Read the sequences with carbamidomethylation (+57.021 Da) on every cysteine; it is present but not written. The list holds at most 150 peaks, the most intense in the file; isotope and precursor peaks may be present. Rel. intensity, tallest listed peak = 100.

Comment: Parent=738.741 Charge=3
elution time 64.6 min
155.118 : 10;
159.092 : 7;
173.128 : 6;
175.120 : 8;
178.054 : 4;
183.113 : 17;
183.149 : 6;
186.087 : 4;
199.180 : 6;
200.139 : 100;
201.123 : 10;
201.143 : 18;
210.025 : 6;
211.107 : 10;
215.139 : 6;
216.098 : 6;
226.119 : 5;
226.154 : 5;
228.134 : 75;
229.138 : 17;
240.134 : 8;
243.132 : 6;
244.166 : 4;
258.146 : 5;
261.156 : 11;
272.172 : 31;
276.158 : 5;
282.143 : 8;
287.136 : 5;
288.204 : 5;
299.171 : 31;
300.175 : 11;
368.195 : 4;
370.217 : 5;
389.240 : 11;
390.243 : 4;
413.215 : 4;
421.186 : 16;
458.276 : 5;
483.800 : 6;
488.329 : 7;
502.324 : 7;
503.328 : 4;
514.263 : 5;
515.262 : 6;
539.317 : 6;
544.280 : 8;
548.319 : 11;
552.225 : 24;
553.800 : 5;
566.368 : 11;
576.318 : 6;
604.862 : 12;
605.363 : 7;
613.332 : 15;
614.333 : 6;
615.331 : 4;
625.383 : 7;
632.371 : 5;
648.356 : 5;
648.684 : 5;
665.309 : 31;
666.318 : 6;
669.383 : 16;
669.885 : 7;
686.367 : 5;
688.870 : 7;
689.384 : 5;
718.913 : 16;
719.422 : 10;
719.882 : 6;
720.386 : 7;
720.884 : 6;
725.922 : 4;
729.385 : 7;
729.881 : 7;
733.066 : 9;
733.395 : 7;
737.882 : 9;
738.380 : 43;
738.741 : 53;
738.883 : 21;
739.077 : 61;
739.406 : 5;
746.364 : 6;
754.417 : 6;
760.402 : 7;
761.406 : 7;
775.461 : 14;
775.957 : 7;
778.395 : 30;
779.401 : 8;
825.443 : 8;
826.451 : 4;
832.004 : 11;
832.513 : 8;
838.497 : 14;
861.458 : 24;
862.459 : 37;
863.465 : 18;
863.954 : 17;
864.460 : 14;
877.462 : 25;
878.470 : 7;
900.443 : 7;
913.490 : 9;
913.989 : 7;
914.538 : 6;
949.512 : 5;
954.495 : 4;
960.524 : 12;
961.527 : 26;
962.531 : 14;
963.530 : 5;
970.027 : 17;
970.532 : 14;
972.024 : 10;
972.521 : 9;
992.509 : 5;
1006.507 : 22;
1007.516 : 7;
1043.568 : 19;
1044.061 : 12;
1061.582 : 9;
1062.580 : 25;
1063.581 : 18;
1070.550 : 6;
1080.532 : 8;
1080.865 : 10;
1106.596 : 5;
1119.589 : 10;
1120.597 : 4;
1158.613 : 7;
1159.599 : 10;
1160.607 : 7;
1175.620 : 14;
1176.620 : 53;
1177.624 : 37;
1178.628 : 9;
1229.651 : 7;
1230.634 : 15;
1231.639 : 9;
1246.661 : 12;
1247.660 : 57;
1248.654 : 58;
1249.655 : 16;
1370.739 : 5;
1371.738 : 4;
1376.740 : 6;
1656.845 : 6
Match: KFLVHNVKELEVLLMCNK
How sure: 99%
Molecular formula: C100H168N26O26S2
Share of listed intensity explained: 34%
Backbone bonds with an ion: 16 of 17
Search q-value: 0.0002
Species: Homo sapiens
Order not fixed by the main ion series: N17-K18
Peak labels: y2 261.156, y3 421.186, y4 552.225, y5 665.309, y6 778.395, y7 877.462, y8 1006.507, y9 1119.589, y11 1376.740, y11^2+ 688.870, y14^2+ 863.954, y15^2+ 913.490, y16^2+ 970.027, y17^2+ 1043.568, b4 488.329, b5 625.383, b6^2+ 370.217, b7 838.497, b8^2+ 483.800, b9^2+ 548.319, b10^2+ 604.862, b11^2+ 669.383, b12^2+ 718.913, b13^2+ 775.461, b14^2+ 832.004, y10-18 1230.634, y16-17^2+ 961.527, b9-18^2+ 539.317, precursor-17^3+ 733.066, precursor^3+ 738.741, b10^2+ isotope 605.363, y5 isotope 666.318, b11^2+ isotope 669.885, b12^2+ isotope 719.422, precursor-17^3+ isotope 733.395, precursor^3+ isotope 739.077, precursor^3+ 2nd isotope 739.406, b13^2+ isotope 775.957, y6 isotope 779.401, y14^2+ isotope 864.460, y7 isotope 878.470, y15^2+ isotope 913.989, y16^2+ isotope 970.532, y8 isotope 1007.516, y17^2+ isotope 1044.061, y9 isotope 1120.597, y10-18 isotope 1231.639
Apparently also in the isolation window: NLANTVTEEILEK/2 at m/z 737.39, with b2 228.134, y2 276.158, b3 299.171, y3 389.240, b4 413.215, y4 502.324, b5 514.263, b6 613.332, y7 861.458, y8 960.524, y10 1175.620, y11 1246.661

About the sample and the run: The sample analysed here came from Homo sapiens. The study examines how the E3 ubiquitin ligase SMURF2 regulates the RNA editing enzyme ADAR1p110 and its protein-protein interactions. Tagged ADAR1p110 or MYC-tagged proteins were immunoprecipitated from transduced HEK-293T cells and the co-purified proteins were identified by LC-MS/MS. Conditions of this sample: strain: HEK-293T; material: cells. Digestion of the proteins employed trypsin. Acquisition details: instrument Q Exactive, fragmentation HCD.